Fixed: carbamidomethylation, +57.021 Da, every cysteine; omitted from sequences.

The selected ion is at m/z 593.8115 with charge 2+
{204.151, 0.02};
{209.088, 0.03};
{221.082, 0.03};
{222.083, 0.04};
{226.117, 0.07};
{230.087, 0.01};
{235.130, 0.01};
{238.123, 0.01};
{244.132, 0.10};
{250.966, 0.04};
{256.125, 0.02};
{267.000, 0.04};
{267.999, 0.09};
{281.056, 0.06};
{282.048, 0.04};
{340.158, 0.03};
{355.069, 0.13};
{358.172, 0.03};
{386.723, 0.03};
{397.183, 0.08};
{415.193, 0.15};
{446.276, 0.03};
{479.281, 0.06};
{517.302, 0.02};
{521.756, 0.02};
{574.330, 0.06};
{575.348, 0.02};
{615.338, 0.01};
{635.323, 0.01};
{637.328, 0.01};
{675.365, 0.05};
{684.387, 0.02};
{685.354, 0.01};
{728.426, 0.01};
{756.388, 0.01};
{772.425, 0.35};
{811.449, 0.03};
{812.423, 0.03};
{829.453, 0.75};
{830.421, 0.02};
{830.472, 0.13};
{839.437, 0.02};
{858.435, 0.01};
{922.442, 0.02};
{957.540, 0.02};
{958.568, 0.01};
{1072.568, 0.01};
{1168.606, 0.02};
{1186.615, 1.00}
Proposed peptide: GGDKGPTGATGLR (prob. 0.99)
Molecular formula: C48H83N17O18
Backbone bonds with an ion: 7 of 12
Neutral mass: 1185.608 Da
Residues the ladder does not order: P6-T7, T10-R13
Peaks accounted for: 340.158 = b4-H2O | 358.172 = b4 | 386.723 = y8++ | 397.183 = b5-H2O | 415.193 = b5 | 446.276 = y4 | 479.281 = y10++ | 517.302 = y5 | 574.330 = y6 | 772.425 = y8 | 811.449 = y9-H2O | 812.423 = y9-NH3 | 829.453 = y9 | 957.540 = y10 | 1072.568 = y11 | 1186.615 = precursor

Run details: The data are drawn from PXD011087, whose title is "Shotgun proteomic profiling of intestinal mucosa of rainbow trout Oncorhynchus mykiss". Sample organism: Oncorhynchus mykiss. Digestion: trypsin. For these measurements the instrument was TripleTOF 5600.